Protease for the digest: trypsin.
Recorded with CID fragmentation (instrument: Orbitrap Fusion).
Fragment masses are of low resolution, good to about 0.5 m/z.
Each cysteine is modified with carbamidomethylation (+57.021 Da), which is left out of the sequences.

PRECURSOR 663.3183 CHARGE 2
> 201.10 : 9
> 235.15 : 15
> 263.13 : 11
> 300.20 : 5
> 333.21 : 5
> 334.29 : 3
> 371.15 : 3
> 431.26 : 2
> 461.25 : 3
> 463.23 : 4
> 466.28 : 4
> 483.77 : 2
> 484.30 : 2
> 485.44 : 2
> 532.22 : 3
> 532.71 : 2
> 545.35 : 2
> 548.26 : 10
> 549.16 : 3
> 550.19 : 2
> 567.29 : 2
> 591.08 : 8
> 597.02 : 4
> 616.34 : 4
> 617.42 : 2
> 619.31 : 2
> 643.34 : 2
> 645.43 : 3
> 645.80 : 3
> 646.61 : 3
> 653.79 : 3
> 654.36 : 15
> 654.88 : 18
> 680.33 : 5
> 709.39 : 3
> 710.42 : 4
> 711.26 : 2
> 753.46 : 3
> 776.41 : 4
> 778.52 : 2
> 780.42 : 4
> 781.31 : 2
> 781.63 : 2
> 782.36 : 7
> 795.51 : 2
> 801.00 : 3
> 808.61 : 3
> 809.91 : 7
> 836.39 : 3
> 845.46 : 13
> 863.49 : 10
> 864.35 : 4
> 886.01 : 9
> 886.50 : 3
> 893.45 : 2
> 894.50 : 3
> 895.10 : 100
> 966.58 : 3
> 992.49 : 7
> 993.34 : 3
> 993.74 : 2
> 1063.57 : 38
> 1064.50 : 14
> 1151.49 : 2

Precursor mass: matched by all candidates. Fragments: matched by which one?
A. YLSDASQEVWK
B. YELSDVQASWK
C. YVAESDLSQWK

C fits best. Number of matched b and y ions: 5 for A, 3 for B and 13 for C.

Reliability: confident
Identified fragments: 333.21 = y2; 461.25 = y3; 548.26 = y4; 776.41 = y6; 863.49 = y7; 992.49 = y8; 1063.57 = y9; 263.13 = b2; 463.23 = b4; 778.52 = b7; 643.34 = y5-H2O; 845.46 = y7-H2O; 235.15 = a2; 654.36 = precursor-H2O 2+; 549.16 = y4 M+1; 864.35 = y7 M+1; 1064.50 = y9 M+1